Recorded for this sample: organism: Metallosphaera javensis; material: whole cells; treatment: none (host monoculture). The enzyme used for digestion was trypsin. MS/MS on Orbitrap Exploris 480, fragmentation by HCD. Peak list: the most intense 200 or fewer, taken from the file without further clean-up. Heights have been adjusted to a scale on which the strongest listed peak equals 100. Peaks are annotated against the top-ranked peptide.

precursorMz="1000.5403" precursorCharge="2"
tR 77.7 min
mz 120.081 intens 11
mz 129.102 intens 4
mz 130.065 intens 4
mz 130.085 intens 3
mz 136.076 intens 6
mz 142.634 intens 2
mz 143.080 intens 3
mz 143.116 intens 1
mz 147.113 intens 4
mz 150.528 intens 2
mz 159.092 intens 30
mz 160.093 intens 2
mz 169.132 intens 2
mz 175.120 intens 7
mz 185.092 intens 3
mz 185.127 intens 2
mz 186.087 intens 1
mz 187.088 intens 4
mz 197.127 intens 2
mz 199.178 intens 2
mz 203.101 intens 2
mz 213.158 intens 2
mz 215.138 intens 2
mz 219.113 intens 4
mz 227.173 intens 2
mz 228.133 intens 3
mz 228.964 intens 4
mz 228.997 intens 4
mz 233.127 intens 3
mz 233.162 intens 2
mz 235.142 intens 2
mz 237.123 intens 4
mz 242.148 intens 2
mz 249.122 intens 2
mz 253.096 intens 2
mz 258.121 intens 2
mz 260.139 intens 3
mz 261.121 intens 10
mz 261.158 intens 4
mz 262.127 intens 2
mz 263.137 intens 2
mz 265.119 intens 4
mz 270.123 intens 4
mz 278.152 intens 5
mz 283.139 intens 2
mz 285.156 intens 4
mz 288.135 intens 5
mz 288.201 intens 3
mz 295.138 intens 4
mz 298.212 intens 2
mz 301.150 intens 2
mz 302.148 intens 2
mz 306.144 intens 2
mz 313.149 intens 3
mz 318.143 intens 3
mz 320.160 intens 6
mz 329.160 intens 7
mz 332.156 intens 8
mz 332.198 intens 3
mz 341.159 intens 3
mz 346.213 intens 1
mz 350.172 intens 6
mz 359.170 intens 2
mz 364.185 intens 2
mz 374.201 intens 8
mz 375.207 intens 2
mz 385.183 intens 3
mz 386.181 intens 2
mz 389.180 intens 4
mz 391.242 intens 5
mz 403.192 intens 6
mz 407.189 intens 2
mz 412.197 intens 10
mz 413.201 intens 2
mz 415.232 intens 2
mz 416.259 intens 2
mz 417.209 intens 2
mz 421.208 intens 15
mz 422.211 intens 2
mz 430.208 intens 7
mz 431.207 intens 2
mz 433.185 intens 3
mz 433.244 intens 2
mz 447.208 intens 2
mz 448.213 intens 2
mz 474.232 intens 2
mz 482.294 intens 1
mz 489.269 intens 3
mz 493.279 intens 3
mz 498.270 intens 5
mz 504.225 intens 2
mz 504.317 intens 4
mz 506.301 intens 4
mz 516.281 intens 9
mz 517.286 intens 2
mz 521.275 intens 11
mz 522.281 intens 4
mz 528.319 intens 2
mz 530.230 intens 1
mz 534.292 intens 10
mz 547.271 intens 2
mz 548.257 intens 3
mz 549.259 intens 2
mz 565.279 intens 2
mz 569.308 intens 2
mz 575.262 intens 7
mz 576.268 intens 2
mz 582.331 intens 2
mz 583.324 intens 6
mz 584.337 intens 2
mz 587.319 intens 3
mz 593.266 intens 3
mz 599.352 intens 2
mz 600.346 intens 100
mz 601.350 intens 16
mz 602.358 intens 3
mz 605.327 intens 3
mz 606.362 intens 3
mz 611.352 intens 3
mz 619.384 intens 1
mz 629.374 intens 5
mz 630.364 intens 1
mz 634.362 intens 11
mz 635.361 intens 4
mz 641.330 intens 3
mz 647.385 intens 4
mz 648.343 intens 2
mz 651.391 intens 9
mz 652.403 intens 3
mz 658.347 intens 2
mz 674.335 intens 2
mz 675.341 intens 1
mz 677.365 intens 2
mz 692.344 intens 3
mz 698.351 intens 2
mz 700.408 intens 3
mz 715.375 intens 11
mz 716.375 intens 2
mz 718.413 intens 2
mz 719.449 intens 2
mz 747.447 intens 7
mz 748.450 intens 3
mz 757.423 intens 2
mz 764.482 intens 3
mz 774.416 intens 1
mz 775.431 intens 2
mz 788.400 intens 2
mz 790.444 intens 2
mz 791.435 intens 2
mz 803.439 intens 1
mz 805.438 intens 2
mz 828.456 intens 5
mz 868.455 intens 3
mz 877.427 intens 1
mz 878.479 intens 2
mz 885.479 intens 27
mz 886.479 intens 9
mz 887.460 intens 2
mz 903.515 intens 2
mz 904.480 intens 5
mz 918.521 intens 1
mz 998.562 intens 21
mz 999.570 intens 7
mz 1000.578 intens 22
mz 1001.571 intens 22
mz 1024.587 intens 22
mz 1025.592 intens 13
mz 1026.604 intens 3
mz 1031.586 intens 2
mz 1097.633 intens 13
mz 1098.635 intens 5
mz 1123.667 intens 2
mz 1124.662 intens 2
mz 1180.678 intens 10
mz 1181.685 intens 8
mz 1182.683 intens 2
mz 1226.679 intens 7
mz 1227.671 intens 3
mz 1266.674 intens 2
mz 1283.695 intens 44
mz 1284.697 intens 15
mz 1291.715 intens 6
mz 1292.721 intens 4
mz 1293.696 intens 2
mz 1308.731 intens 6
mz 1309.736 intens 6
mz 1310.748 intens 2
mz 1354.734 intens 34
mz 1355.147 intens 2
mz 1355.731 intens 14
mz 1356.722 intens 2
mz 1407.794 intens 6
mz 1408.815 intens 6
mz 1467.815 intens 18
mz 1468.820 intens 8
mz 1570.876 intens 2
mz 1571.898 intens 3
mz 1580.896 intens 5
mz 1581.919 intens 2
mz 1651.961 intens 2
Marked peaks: 147.113 y1 | 278.152 y2 | 391.242 y3 | 504.317 y4 | 651.391 y5 | 764.482 y6 | 1024.587 y8 | 1123.667 y9 | 1180.678 y10 | 1308.731 y11 | 1407.794 y12 | 1570.876 y13 | 143.080 b2 | 329.160 b3 | 430.208 b4 | 593.266 b5 | 692.344 b6 | 877.427 b8 | 129.102 y1-H2O | 130.085 y1-NH3 | 261.121 y2-NH3 | 634.362 y5-NH3 | 747.447 y6-NH3 | 582.331 y10-NH3²⁺ | 1291.715 y11-NH3 | 412.197 b4-H2O | 575.262 b5-H2O | 674.335 b6-H2O | 565.279 a5 | 285.156 int(VQG) | 341.159 int(AWT-H2O) | 359.170 int(AWT) | 364.185 int(TYV) | 417.209 int(GVPY) | 521.275 int(PYIF) | 120.081 F immonium | 136.076 Y immonium | 159.092 W immonium | 160.093 W immonium iso1 | 262.127 y2-NH3 iso1 | 413.201 b4-H2O iso1 | 522.281 int(PYIF) iso1 | 576.268 b5-H2O iso1 | 635.361 y5-NH3 iso1 | 675.341 b6-H2O iso1 | 748.450 y6-NH3 iso1 | 1025.592 y8 iso1 | 1026.604 y8 iso2 | 1124.662 y9 iso1 | 1181.685 y10 iso1 | 1182.683 y10 iso2 | 1292.721 y11-NH3 iso1 | 1309.736 y11 iso1 | 1310.748 y11 iso2
Candidates:
1. AAWTYVQGVPYIFILMK (99%)
Mods: none
Precursor error: +1.0 ppm
Explained intensity: 28%
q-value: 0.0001
Likely co-fragmented peptide: TTFALLAGEVLGIDPNEIK (2+, m/z 1001.05): 203.101 b2 | 350.172 b3 | 421.208 b4 | 534.292 b5 | 718.413 b7 | 775.431 b8 | 904.480 b9 | 1580.896 y15